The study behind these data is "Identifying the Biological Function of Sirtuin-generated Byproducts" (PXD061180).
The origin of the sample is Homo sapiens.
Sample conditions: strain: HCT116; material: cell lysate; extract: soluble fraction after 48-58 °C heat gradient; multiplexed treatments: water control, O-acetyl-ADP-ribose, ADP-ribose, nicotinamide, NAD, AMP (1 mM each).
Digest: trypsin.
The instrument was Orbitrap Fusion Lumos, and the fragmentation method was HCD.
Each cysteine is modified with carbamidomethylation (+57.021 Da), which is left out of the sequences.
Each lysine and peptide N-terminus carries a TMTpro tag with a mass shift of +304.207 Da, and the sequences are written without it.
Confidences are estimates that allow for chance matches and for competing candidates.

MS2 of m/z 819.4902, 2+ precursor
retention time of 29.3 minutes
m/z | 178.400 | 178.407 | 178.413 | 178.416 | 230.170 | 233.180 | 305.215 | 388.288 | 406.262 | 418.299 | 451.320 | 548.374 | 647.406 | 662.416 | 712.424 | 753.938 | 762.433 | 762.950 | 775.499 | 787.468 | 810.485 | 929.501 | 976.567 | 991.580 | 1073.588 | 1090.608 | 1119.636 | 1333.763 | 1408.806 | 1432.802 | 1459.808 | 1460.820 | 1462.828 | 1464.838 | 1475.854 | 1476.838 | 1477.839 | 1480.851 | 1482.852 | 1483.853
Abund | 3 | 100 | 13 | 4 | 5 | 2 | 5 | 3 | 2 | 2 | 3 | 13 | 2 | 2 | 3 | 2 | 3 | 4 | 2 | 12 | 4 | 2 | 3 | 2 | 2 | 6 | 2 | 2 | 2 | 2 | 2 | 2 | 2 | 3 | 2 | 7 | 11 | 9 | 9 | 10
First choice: TIQDTLNPK
How sure: high, 99%
Next best: none
Share of listed intensity explained: 20% | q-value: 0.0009 | Residues whose order the peaks leave open: none
What each peak is: y2 (548.374) | b7 (1090.608) | whole tag (305.215) | p-H2O²⁺ (810.485) | b6 (976.567) | y1 (451.320) | b4 (762.433) | b1 (406.262) | y3 (662.416) | y7 (1119.636) | y6 (991.580) | y4 (775.499) | b7-NH3 (1073.588) | b3 (647.406)